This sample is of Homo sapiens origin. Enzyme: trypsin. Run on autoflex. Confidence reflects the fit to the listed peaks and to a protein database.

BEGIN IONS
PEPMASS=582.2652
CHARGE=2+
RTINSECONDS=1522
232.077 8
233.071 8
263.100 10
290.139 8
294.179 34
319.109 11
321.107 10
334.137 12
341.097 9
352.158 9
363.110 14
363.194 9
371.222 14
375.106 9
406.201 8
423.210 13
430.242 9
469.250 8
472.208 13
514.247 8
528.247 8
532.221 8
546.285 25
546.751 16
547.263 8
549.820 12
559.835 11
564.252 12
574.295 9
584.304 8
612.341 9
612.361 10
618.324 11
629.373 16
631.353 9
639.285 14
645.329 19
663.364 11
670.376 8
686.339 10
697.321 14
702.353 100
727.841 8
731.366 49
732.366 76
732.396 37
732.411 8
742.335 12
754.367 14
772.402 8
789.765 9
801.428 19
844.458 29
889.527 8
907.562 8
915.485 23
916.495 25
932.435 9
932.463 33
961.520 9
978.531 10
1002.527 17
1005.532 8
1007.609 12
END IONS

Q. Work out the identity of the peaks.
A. 294.179 = y2 +FK | 645.329 = y5 +HVD | 702.353 = y6 +G | 801.428 = y7 +V | 932.463 = y8 +M | 546.751 = y9(2+) +C(+57.02) | 232.077 = b2 +AC(+57.02) | 363.110 = b3 +M | 352.158 = internal HVD

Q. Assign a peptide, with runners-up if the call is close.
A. AC(+57.02)MVGHVDFK - 0.99

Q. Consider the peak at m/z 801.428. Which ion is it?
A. The ion observed at m/z 801.428 is y7. It represents the last 7 residues (VGHVDFK), charge 1+.

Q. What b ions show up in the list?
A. b2 and b3.